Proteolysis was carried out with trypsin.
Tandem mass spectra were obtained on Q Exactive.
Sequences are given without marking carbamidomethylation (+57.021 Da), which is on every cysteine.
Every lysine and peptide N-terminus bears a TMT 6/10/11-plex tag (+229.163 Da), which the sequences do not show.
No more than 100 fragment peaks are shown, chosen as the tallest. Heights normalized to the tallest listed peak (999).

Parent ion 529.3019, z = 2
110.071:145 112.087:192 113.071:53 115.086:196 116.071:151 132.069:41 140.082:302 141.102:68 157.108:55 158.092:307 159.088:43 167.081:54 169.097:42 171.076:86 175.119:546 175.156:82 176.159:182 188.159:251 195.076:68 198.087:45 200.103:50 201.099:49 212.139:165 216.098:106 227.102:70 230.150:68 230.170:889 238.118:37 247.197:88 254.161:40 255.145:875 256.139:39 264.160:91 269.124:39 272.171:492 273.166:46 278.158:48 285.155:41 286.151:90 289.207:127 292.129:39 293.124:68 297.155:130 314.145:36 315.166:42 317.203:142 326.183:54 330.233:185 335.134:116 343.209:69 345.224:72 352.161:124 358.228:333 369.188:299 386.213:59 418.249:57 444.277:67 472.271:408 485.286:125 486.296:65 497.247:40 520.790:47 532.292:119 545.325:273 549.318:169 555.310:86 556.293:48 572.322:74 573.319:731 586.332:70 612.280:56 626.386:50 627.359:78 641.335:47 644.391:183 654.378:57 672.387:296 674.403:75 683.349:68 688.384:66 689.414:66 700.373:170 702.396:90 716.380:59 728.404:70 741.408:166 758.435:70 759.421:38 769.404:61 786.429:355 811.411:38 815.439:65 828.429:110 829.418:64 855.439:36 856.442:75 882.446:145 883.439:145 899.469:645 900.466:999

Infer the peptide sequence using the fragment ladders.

Precursor (2+) at m/z 529.3019: neutral mass 1056.589 Da.

Take water plus a proton (19.018) as the start and read the y series from the C-terminus:
y1 175.119: +156.101 = R
y2 272.171: +97.052 = P
y3 386.213: +114.042 = N
y4 485.286: +99.073 = V
y5 586.332: +101.046 = T
y6 700.373: +114.041 = N
From the last y ion to the intact peptide (MH+): 357.22 = Q with the terminal +229.16

The b series is read from the N-terminus and starts from a proton (1.007):
b1 358.228: +357.221 = Q with the terminal +229.16
b2 472.271: +114.043 = N
b3 573.319: +101.048 = T
b4 672.387: +99.068 = V
b5 786.429: +114.042 = N
Step from the last b ion to MH+ less water: 253.16 = a gap that fits P + R (order open)

The matched peptide is QNTVNPR, calculated mass 1056.588 Da.

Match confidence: 99%
Annotated peaks: 175.119 -> y1 | 272.171 -> y2 | 386.213 -> y3 | 485.286 -> y4 | 586.332 -> y5 | 700.373 -> y6 | 358.228 -> b1 | 472.271 -> b2 | 573.319 -> b3 | 672.387 -> b4 | 786.429 -> b5 | 157.108 -> y1-H2O | 158.092 -> y1-NH3 | 254.161 -> y2-H2O | 255.145 -> y2-NH3 | 369.188 -> y3-NH3 | 285.155 -> y5-NH3^2 | 683.349 -> y6-NH3 | 555.310 -> b3-H2O | 556.293 -> b3-NH3 | 654.378 -> b4-H2O | 769.404 -> b5-NH3 | 330.233 -> a1 | 444.277 -> a2 | 545.325 -> a3 | 644.391 -> a4 | 758.435 -> a5 | 520.790 -> prec-NH3^2 | 198.087 -> internal NT-H2O | 216.098 -> internal NT | 297.155 -> internal NTV-H2O | 315.166 -> internal NTV | 112.087 -> imm(R-NH3) | 230.170 -> whole tag